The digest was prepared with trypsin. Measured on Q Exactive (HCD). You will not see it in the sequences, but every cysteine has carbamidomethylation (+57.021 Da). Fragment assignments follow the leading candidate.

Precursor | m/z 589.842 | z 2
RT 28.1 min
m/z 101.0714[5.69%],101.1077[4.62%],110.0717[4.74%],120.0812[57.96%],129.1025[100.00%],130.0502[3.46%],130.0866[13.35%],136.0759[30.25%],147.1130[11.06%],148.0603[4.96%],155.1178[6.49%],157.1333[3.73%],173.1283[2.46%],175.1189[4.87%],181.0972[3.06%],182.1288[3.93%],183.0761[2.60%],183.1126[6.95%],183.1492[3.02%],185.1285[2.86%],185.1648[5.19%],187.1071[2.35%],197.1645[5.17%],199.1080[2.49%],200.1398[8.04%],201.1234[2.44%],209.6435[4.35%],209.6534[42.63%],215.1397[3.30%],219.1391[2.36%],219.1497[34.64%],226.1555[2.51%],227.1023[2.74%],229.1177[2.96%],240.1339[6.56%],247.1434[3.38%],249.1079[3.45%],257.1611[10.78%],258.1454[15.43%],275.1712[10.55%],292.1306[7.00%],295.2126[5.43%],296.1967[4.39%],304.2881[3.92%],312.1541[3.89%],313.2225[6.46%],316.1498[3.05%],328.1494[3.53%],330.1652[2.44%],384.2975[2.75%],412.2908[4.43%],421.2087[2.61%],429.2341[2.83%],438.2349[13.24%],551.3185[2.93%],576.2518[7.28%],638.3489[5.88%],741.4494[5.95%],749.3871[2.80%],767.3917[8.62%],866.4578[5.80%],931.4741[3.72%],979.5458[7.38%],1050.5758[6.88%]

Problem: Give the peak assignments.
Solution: 147.11 (y1), 275.17 (y2), 438.23 (y3), 551.32 (y4), 638.35 (y5), 767.39 (y6), 866.46 (y7), 979.55 (y8), 1050.58 (y9), 200.14 (b2), 313.22 (b3), 412.29 (b4), 741.45 (b7), 129.10 (y1-H2O), 130.09 (y1-NH3), 257.16 (y2-H2O), 258.15 (y2-NH3), 421.21 (y3-NH3), 749.39 (y6-H2O), 182.13 (b2-H2O), 183.11 (b2-NH3), 295.21 (b3-H2O), 296.20 (b3-NH3), 101.11 (a1), 384.30 (a4), 312.15 (int ESL-H2O), 316.15 (int VES), 330.17 (int ESL), 429.23 (int LVES), 101.07 (imm Q), 136.08 (imm Y)

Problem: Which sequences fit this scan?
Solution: {"KALVESLYQK": "99%"}